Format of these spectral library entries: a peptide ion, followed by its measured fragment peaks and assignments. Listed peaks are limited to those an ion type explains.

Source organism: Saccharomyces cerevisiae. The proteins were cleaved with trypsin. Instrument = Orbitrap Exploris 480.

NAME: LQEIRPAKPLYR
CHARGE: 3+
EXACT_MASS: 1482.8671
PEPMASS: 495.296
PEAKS
1) mass 101.071 | intensity 0.04 | ann imm(Q)
2) mass 136.076 | intensity 0.07 | ann imm(Y)
3) mass 157.109 | intensity 0.02 | ann y1-H2O
4) mass 158.092 | intensity 0.03 | ann y1-NH3
5) mass 175.119 | intensity 0.17 | ann y1
6) mass 211.146 | intensity 0.02 | ann internal PL
7) mass 225.122 | intensity 0.06 | ann b2-NH3
8) mass 242.151 | intensity 0.08 | ann b2
9) mass 258.110 | intensity 0.02 | ann internal QE
10) mass 274.664 | intensity 0.12 | ann y4++
11) mass 321.154 | intensity 0.02 | ann y2-NH3
12) mass 338.183 | intensity 0.04 | ann y2
13) mass 399.234 | intensity 0.04 | ann internal EIR
14) mass 451.268 | intensity 0.04 | ann y3
15) mass 492.293 | intensity 0.03 | ann y8-NH3++
16) mass 500.806 | intensity 0.04 | ann y8++
17) mass 517.308 | intensity 0.02 | ann b9++
18) mass 548.319 | intensity 0.24 | ann y4
19) mass 548.837 | intensity 0.04 | ann y9-NH3++
20) mass 557.348 | intensity 0.36 | ann y9++
21) mass 612.867 | intensity 0.10 | ann y10-H2O++
22) mass 613.356 | intensity 0.08 | ann y10-NH3++
23) mass 621.869 | intensity 1.00 | ann y10++
24) mass 676.894 | intensity 0.07 | ann y11-H2O++
25) mass 677.386 | intensity 0.58 | ann y11-NH3++
26) mass 685.899 | intensity 0.80 | ann y11++
27) mass 844.502 | intensity 0.15 | ann y7
28) mass 936.559 | intensity 0.05 | ann b8
How sure: very strong

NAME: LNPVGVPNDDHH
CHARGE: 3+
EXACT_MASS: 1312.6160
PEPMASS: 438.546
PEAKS
1) mass 110.071 | intensity 0.96 | ann imm(H)
2) mass 156.077 | intensity 0.61 | ann y1
3) mass 200.140 | intensity 0.17 | ann a2
4) mass 211.108 | intensity 0.38 | ann b2-NH3
5) mass 228.135 | intensity 0.47 | ann b2
6) mass 275.125 | intensity 0.29 | ann y2-H2O
7) mass 293.135 | intensity 0.22 | ann y2
8) mass 367.645 | intensity 0.59 | ann y6++
9) mass 637.234 | intensity 0.32 | ann y5
10) mass 716.273 | intensity 0.20 | ann y6-H2O
11) mass 734.284 | intensity 1.00 | ann y6
12) mass 890.375 | intensity 0.39 | ann y8
How sure: very strong